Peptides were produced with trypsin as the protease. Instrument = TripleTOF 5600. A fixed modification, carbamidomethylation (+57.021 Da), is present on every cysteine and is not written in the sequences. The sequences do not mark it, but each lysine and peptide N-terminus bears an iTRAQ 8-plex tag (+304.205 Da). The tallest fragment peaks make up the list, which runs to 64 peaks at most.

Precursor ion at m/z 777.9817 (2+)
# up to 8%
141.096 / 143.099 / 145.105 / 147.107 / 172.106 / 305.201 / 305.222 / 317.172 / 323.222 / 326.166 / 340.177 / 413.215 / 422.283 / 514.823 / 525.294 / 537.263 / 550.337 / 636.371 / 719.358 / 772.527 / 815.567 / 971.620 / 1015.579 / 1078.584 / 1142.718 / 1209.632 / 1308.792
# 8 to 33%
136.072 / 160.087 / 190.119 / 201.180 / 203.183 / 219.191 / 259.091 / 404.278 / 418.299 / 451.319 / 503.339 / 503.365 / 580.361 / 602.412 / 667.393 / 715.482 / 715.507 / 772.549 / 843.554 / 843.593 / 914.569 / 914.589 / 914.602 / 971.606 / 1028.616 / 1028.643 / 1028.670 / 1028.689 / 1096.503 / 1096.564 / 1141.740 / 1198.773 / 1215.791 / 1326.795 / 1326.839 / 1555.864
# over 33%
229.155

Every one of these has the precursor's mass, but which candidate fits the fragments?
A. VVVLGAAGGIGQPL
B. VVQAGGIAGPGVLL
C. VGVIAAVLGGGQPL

A
How many b and y ions match? 11 for A, 1 for B and 5 for C.

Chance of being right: 99%
Peak annotations: [(229.155, "y2"), (404.278, "b1"), (602.412, "b3"), (715.507, "b4"), (772.527, "b5"), (815.567, "a6"), (843.554, "b6"), (914.602, "b7"), (971.620, "b8"), (1028.643, "b9"), (1141.740, "b10"), (1308.792, "b12-18"), (1326.795, "b12")]